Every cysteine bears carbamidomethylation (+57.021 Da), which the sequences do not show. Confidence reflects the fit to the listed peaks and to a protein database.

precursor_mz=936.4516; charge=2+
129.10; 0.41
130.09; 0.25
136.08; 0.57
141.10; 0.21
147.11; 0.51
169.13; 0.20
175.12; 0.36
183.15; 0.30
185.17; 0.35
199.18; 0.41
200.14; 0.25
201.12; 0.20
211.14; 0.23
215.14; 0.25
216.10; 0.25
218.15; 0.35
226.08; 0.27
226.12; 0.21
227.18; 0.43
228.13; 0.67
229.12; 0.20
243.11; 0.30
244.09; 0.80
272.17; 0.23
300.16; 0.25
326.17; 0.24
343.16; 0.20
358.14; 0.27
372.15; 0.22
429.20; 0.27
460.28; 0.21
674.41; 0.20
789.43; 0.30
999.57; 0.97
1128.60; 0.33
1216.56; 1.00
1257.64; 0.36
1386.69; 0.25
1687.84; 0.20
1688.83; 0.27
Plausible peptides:
  NENQEEEPIDTLLEAK (0.99)
Theoretical neutral mass: 1870.8796 Da
Precursor error: +4.8 ppm
Share of listed intensity explained: 64%
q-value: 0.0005
Taxon: Caenorhabditis elegans
Neutral mass: 1870.889 Da
Labelled peaks: 147.11 = y1; 218.15 = y2; 460.28 = y4; 674.41 = y6; 789.43 = y7; 999.57 = y9; 1128.60 = y10; 1257.64 = y11; 1386.69 = y12; 244.09 = b2; 358.14 = b3; 129.10 = y1-H2O; 130.09 = y1-NH3; 200.14 = y2-H2O; 201.12 = y2-NH3; 226.08 = b2-H2O; 216.10 = a2; 183.15 = int PI-CO; 199.18 = int LL-CO; 211.14 = int PI; 215.14 = int TL; 227.18 = int LL; 229.12 = int ID; 243.11 = int NQ; 326.17 = int PID; 372.15 = int ENQ

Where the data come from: Organisms in this study: Caenorhabditis elegans and Homo sapiens. Proteolysis was carried out with trypsin. MS instrument: Q Exactive HF | fragmentation: HCD.